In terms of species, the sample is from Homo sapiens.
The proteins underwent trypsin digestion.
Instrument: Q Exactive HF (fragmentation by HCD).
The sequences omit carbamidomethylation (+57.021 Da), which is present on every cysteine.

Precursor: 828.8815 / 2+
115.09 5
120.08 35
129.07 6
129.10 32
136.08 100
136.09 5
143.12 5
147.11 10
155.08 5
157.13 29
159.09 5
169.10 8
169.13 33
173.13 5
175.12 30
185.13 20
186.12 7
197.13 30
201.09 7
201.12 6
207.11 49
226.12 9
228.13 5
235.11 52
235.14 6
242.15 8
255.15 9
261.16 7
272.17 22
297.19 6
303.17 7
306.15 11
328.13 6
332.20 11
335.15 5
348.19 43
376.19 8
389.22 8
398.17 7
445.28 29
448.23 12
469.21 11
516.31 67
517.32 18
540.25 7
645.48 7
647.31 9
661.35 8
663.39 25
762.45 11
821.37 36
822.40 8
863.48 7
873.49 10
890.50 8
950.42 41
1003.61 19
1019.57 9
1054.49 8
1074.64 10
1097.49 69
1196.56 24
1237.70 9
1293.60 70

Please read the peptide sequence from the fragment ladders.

Converting the precursor at m/z 828.8815 (2+) to neutral mass gives 1655.748 Da.

Starting from water plus a proton (19.018), the y series reads from the C-terminus:
y1 175.12: +156.10 = R
y2 335.15: +160.03 = C(+57.02)
y3 448.23: +113.08 = L/I
y5 661.35: +213.12 = a mass that would fit G + R, or N + V
y6 821.37: +160.02 = C(+57.02)
y7 950.42: +129.05 = E
y8 1097.49: +147.07 = F
y9 1196.56: +99.07 = V
y10 1293.60: +97.04 = P
Final y -> MH+: 363.16 = a stretch that the mass alone does not identify

Result: [363.16 Da]PVFEC[213.12 Da]LCR, incomplete where a mass is shown. Any L could be I.

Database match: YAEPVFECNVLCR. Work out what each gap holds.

363.16 = YAE (calculated 363.143)
213.12 = NV (calculated 213.111)
Its calculated mass is 1655.744 Da, and the precursor gives 1655.748.

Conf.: secure
Labelled peaks:
- 175.12: y1
- 335.15: y2
- 448.23: y3
- 661.35: y5
- 821.37: y6
- 950.42: y7
- 1097.49: y8
- 1196.56: y9
- 1293.60: y10
- 647.31: y10^2
- 235.11: b2
- 540.25: y8-18^2
- 207.11: a2
- 169.13: int(PV-28)
- 197.13: int(PV)
- 201.09: int(AE)
- 376.19: int(VFE)
- 120.08: imm(F)
- 136.08: imm(Y)